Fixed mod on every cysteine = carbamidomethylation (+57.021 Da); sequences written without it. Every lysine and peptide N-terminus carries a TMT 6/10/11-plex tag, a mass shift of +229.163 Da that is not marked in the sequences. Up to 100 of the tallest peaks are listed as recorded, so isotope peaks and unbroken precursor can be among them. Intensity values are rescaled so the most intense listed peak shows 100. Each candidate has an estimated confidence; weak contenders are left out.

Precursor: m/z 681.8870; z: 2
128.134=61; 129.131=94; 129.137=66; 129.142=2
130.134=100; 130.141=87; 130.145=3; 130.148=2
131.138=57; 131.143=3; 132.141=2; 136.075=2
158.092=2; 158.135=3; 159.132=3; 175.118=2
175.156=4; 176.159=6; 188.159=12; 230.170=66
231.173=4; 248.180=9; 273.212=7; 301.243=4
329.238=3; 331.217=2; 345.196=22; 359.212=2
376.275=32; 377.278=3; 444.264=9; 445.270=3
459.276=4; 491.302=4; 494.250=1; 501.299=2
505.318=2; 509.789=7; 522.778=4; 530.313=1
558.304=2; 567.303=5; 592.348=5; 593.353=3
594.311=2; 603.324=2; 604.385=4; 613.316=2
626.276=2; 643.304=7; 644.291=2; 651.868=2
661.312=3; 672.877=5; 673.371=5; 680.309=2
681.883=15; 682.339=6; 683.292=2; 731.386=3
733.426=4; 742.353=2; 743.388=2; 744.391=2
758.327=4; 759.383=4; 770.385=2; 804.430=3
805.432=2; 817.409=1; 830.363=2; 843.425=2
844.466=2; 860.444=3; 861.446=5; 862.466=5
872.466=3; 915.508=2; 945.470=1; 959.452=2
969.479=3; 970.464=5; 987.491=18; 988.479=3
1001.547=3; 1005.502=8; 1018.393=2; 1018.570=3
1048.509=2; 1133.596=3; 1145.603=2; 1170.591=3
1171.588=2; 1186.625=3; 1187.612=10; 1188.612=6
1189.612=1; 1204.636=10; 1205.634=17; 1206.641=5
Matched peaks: reporter = 128.134 | reporter = 129.131 | reporter = 129.137 | reporter = 129.142 | reporter = 130.134 | reporter = 130.141 | reporter = 130.145 | reporter = 130.148 | reporter = 131.138 | reporter = 131.143 | reporter 13C = 132.141 | tag ion = 230.170 | tag ion 13C = 231.173 | b1 = 345.196 | y1 = 376.275 | y1 13C = 377.278 | y2 = 491.302 | b6(2+) = 494.250 | b2 = 501.299 | y6(2+) = 509.789 | y3 = 604.385 | b3-17 = 613.316 | prec-18(2+) = 672.877 | prec-17(2+) = 673.371 | prec(2+) = 681.883 | a4 = 731.386 | y4 = 733.426 | b4-17 = 742.353 | b4 = 759.383 | y5-18 = 844.466 | y5 = 862.466 | b5 = 872.466 | b6-18 = 969.479 | b6-17 = 970.464 | b6 = 987.491 | y6-17 = 1001.547 | y6 = 1018.570
Ranking:
1) N(deam)REELDK	99%
Mods: deamidation on N1; Monoisotopic mass: 1361.7556 Da; Explained intensity: 75%; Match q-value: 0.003

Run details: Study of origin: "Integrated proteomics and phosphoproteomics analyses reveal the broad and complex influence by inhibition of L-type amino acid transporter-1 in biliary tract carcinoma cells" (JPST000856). The sample comes from Homo sapiens. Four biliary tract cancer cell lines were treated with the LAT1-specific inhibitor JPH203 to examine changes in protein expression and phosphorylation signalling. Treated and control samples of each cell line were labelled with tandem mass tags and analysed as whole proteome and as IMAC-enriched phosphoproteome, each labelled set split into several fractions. Recorded for this sample: strain: KKU-100; material: biliary tract cancer cells; extract: whole proteome. The sample was digested using trypsin. The mass spectrometer was Q Exactive.